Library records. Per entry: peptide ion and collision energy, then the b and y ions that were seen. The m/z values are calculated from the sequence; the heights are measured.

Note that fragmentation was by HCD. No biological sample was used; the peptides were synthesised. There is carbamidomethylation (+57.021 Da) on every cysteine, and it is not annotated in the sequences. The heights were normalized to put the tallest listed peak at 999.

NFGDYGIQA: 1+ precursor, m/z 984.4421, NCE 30
218.114; 531 y2+
262.119; 924 b2+
319.140; 149 b3+
331.198; 117 y3+
434.167; 999 b4+
597.230; 117 b5+
654.252; 531 b6+
767.336; 255 b7+

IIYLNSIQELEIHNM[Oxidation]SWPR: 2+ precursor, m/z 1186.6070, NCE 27
175.119; 110 y1+
227.175; 370 b2+
272.172; 490 y2+
390.239; 649 b3+
458.251; 210 y3+
503.323; 120 b4+
545.283; 200 y4+
617.366; 130 b5+
692.318; 130 y5+
704.398; 220 b6+
778.370; 70 y12++
806.361; 579 y6+
817.482; 110 b7+
878.428; 170 y14++
935.449; 360 y15++
943.420; 999 y7+
945.540; 90 b8+
991.991; 210 y16++
1056.504; 579 y8+
1073.523; 679 y17++
1074.583; 270 b9+
1185.547; 529 y9+
1298.631; 430 y10+
1316.710; 210 b11+
1427.674; 430 y11+
1429.794; 120 b12+
1555.732; 709 y12+
1566.853; 120 b13+
1668.816; 170 y13+
1680.896; 80 b14+
1755.848; 210 y14+
1869.891; 230 y15+

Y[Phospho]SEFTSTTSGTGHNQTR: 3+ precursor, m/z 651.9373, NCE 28
175.119; 30 y1+
331.069; 519 b2+
407.202; 20 y7++
435.712; 30 y8++
460.112; 120 b3+
479.228; 110 y9++
518.268; 80 y4+
529.752; 270 y10++
580.276; 320 y11++
607.180; 30 b4+
623.792; 679 y12++
655.327; 30 y5+
674.316; 999 y13++
712.349; 120 y6+
747.850; 819 y14++
812.372; 250 y15++
813.396; 130 y7+
855.888; 150 y16++
870.418; 180 y8+
957.450; 200 y9+
1058.497; 100 y10+
1159.545; 30 y11+

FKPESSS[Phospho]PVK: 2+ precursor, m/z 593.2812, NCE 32
147.113; 60 y1+
276.171; 290 b2+
343.234; 100 y3+
455.700; 270 y8++
510.232; 10 y4+
519.747; 60 y9++
684.296; 80 y6+
910.392; 999 y8+
1039.450; 10 b9+

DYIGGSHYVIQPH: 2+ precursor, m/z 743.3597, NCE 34
156.077; 460 y1+
253.130; 999 y2+
279.098; 320 b2+
381.188; 50 y3+
392.182; 30 b3+
447.235; 40 y7++
494.272; 50 y4+
519.262; 40 y9++
547.773; 100 y10++
593.257; 10 b6+
593.341; 50 y5+
604.315; 120 y11++
730.315; 110 b7+
756.404; 50 y6+
893.379; 160 b8+
980.495; 10 y8+
992.447; 160 b9+
1037.516; 20 y9+
1094.538; 70 y10+
1105.531; 100 b10+
1207.622; 10 y11+
1233.590; 80 b11+

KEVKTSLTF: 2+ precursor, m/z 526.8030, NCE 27
166.086; 669 y1+
258.145; 70 b2+
267.134; 999 y2+
357.213; 330 b3+
393.740; 60 b7++
444.263; 579 b8++
467.250; 30 y4+
485.308; 120 b4+
568.298; 40 y5+
586.356; 100 b5+
673.388; 70 b6+
696.393; 210 y6+
786.472; 729 b7+
795.461; 539 y7+
887.520; 440 b8+
924.504; 799 y8+

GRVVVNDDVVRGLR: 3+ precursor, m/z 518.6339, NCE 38
175.119; 236 y1+
214.130; 112 b2+
288.203; 11 y2+
300.701; 34 y5++
313.198; 45 b3+
345.224; 146 y3+
350.235; 999 y6++
407.748; 696 y7++
412.267; 180 b4+
428.220; 34 b8++
465.262; 45 y8++
511.335; 168 b5+
522.283; 135 y9++
571.817; 337 y10++
605.339; 34 b11++
621.352; 337 y11++
625.378; 67 b6+
633.849; 79 b12++
670.886; 337 y12++
690.391; 45 b13++
740.405; 303 b7+
855.432; 438 b8+
954.500; 56 b9+
1053.569; 22 b10+

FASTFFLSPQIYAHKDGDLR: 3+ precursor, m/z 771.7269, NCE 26
175.119; 30 y1+
219.113; 310 b2+
288.203; 460 y2+
306.145; 110 b3+
407.193; 50 b4+
456.238; 10 y8++
460.251; 60 y4+
554.261; 70 b5+
575.278; 40 y5+
701.329; 30 b6+
703.373; 40 y6+
706.868; 549 y12++
750.384; 789 y13++
806.926; 589 y14++
814.413; 20 b7+
840.432; 70 y7+
880.460; 999 y15++
911.469; 60 y8+
953.994; 500 y16++
1004.518; 170 y17++
1013.489; 50 b18++
1048.034; 360 y18++
1074.533; 80 y9+
1083.553; 50 y19++
1187.617; 30 y10+
1412.728; 50 y12+
1473.741; 10 b13+
1499.760; 10 y13+

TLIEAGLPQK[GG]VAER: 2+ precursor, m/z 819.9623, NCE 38
175.119; 140 y1+
215.139; 549 b2+
304.162; 20 y2+
328.223; 80 b3+
375.199; 80 y3+
457.266; 30 b4+
471.262; 130 y7++
474.267; 60 y4+
585.324; 20 b6+
716.405; 70 y5+
844.464; 40 y6+
923.520; 20 b9+
941.516; 999 y7+
1054.600; 80 y8+
1111.622; 370 y9+
1182.659; 290 y10+
1311.702; 240 y11+
1424.786; 80 y12+